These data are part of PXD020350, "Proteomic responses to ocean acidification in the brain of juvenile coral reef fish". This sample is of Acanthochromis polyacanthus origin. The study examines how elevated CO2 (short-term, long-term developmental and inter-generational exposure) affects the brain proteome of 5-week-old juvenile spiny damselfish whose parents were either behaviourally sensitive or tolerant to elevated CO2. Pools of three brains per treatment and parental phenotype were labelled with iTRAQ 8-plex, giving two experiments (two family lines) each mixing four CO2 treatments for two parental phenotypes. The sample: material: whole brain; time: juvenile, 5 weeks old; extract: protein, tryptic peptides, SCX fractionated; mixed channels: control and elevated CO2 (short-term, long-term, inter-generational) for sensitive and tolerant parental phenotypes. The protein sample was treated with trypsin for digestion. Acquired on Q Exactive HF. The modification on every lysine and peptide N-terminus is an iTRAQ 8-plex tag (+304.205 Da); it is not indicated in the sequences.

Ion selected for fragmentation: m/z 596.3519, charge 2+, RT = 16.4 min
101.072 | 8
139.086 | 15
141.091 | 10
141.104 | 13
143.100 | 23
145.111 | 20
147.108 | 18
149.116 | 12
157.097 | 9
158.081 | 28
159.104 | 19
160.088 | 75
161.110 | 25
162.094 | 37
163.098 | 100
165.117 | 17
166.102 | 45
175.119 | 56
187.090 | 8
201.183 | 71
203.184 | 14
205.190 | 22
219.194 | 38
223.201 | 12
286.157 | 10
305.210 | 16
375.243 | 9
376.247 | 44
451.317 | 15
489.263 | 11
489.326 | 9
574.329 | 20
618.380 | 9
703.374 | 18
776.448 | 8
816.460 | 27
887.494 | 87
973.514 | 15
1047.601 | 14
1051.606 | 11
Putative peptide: AIEASVAAR, probability 0.99
Chemical formula: C44[13C]7H90N15[15N]O16
Mass error: -2.8 ppm
Bond coverage: 5 of 8
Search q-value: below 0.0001
Residues whose order the peaks leave open: A4-S5, V6-A8
Annotated peaks:
101.072 | 8 ?
139.086 | 15 ?
141.091 | 10 ?
141.104 | 13 ?
143.100 | 23 ?
145.111 | 20 ?
147.108 | 18 ?
149.116 | 12 ?
157.097 | 9 ?
158.081 | 28 ?
159.104 | 19 ?
160.088 | 75 ?
161.110 | 25 ?
162.094 | 37 ?
163.098 | 100 ?
165.117 | 17 ?
166.102 | 45 ?
175.119 | 56 y1
187.090 | 8 ?
201.183 | 71 ?
203.184 | 14 ?
205.190 | 22 ?
219.194 | 38 ?
223.201 | 12 ?
286.157 | 10 ?
305.210 | 16 ?
375.243 | 9 ?
376.247 | 44 b1
451.317 | 15 ?
489.263 | 11 ?
489.326 | 9 b2
574.329 | 20 y6
618.380 | 9 b3
703.374 | 18 y7
776.448 | 8 b5
816.460 | 27 y8
887.494 | 87 ?
973.514 | 15 ?
1047.601 | 14 ?
1051.606 | 11 ?